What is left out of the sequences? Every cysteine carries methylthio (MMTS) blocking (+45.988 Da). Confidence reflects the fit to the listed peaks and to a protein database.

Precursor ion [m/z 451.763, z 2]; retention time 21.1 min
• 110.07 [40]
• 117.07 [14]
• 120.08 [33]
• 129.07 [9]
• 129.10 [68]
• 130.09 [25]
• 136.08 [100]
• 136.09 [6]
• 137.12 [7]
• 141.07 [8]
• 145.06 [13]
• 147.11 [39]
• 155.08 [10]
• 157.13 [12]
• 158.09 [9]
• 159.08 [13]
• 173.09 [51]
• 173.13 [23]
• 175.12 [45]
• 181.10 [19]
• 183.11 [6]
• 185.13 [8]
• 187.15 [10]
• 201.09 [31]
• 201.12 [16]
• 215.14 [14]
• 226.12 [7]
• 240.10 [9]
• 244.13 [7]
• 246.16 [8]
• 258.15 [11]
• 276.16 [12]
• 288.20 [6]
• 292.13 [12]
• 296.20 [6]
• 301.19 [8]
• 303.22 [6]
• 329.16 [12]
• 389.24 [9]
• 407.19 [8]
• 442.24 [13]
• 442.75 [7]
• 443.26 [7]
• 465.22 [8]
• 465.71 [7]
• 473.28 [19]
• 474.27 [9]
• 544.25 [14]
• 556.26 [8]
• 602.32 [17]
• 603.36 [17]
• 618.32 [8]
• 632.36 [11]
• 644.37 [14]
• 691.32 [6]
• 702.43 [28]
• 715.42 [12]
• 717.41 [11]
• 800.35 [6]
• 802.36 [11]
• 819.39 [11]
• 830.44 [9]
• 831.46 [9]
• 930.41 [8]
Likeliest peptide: AEVTIIEK
Conf.: 98%
Next best: none
Modified residues: none
Elemental formula: C40H71N9O14
Monoisotopic mass: 901.5120 Da
Backbone bonds with an ion: 5 of 7
Order not fixed by the main ion series: A1-E2, T4-I5
Interpreted peaks:
147.11: y1
276.16: y2
389.24: y3
603.36: y5
702.43: y6
201.09: b2
129.10: y1-18
130.09: y1-17
258.15: y2-18
173.09: a2
442.75: parent-18^2+
443.26: parent-17^2+

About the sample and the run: enzyme=trypsin. Precursors were fragmented using HCD; instrument: Orbitrap Exploris 480.